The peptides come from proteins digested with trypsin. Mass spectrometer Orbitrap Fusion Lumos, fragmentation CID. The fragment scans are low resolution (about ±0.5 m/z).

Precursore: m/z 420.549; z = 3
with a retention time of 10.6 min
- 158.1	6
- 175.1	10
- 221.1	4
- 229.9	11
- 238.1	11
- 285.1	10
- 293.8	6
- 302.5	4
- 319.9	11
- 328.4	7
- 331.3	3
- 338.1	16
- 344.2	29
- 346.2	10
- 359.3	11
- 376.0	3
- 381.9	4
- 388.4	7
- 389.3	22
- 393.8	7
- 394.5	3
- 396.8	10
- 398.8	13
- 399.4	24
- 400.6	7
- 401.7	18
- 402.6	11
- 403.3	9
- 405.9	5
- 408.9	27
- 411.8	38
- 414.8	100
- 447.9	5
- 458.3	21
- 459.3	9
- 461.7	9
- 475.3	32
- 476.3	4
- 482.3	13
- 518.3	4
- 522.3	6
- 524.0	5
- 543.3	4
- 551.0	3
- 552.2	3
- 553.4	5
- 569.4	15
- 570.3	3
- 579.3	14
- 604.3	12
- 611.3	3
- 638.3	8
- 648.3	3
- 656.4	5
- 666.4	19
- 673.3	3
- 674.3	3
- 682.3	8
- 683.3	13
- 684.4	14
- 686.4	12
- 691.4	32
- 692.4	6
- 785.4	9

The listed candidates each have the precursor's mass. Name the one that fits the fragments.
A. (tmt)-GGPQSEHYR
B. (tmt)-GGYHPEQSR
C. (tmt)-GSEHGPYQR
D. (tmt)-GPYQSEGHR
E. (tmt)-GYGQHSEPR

A
b and y ions that find a matching peak: 15 for A, 4 for B, 2 for C, 2 for D and 4 for E.

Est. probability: 99%
Fragment ions:
mz,ion
175.1,y1
338.1,y2
475.3,y3
238.1,y3++
604.3,y4
691.4,y5
346.2,y5++
344.2,b2
569.4,b4
285.1,b4++
656.4,b5
785.4,b6
461.7,b7++
543.3,b8++
673.3,y5-H2O
414.8,precursor-H2O+++
476.3,y3 M+1
570.3,b4 M+1
692.4,y5 M+1